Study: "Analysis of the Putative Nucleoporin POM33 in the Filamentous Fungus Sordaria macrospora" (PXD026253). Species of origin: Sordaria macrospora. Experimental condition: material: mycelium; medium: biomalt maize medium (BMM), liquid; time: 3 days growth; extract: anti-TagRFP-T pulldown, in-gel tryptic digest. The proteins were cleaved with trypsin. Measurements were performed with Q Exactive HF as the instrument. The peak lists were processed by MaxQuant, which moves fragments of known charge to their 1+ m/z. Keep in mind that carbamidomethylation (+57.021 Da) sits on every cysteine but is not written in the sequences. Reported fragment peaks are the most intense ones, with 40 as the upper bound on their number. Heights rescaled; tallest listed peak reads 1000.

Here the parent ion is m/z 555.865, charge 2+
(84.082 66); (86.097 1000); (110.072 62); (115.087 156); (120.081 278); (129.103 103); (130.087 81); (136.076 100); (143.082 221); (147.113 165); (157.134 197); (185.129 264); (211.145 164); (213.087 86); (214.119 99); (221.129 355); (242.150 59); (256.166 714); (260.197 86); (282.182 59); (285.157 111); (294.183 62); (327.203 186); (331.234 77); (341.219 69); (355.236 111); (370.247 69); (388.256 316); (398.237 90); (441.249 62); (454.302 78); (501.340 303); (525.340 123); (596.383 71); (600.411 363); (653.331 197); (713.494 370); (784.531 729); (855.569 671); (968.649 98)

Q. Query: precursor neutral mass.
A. Subtract 1.00728 from the m/z and multiply the result by 2: 1109.715 Da.

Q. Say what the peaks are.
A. 147.113: y1, 260.197: y2, 331.234: y3, 388.256: y4, 501.340: y5, 600.411: y6, 713.494: y7, 784.531: y8, 855.569: y9, 968.649: y10, 143.082: b2, 256.166: b3, 327.203: b4, 398.237: b5, 129.103: y1-H2O, 130.087: y1-NH3, 370.247: y4-H2O, 115.087: a2, 157.134: internal-AL-CO, 185.129: internal-AL, 242.150: internal-LGA, 341.219: internal-VLGA, 355.236: internal-AALV, 84.082: K-NH3 immonium, 86.097: L/I immonium

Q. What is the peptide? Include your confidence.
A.
1. AALAALVLGAIK, probability 99%

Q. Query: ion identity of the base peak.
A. m/z 86.097 is L/I immonium: the immonium ion of leucine or isoleucine.

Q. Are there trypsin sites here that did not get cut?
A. Count: 0.

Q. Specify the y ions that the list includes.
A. y1, y2, y3, y4, y5, y6, y7, y8, y9 and y10.